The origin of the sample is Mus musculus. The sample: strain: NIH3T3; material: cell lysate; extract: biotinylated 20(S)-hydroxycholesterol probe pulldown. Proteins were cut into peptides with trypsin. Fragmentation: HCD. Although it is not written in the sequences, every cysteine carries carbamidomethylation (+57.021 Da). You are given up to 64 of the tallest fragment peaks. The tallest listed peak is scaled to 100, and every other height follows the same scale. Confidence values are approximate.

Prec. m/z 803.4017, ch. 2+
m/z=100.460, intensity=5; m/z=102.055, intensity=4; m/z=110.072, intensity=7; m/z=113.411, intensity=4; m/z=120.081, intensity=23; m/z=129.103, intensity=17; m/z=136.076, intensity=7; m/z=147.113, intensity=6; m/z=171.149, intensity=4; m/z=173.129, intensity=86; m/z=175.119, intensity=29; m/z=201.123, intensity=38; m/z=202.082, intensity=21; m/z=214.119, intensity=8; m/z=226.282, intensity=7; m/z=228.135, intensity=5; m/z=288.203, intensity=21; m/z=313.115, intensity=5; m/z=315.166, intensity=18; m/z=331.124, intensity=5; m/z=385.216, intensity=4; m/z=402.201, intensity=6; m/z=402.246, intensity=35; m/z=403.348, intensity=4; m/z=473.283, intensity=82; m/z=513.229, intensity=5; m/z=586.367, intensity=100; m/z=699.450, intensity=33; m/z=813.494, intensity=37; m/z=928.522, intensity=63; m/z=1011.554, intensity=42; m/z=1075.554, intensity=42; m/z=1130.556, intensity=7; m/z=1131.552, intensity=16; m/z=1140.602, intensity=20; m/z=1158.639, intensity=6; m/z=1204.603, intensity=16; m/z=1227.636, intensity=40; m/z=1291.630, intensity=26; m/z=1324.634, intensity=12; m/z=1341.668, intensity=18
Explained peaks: y5 (586.367), a2 (173.129), y4 (473.283), y8 (928.522), y9-CH4SO (1011.554), y9 (1075.554), y11-CH4SO (1227.636), b2 (201.123), y7 (813.494), y3 (402.246), y6 (699.450), y1 (175.119), y11 (1291.630), y2 (288.203), internal-NS (202.082), y10-CH4SO (1140.602), y12-CH4SO (1341.668), b3 (315.166), y10 (1204.603), b4 (402.201), internal-NSE-H2O (313.115), internal-NSE (331.124), b5-H2O (513.229), internal-LN (228.135), y3-NH3 (385.216), imm. E (102.055)
Possible sequences:
- SLNSEM[Oxidation]DNILANLR (firm, 99%)
Theoretical neutral mass: 1604.7828 Da
Intensity explained: 86%
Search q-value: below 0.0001
Organism: Mus musculus
Observed mass: 1604.789 Da
Order not fixed by the main ion series: S1-L2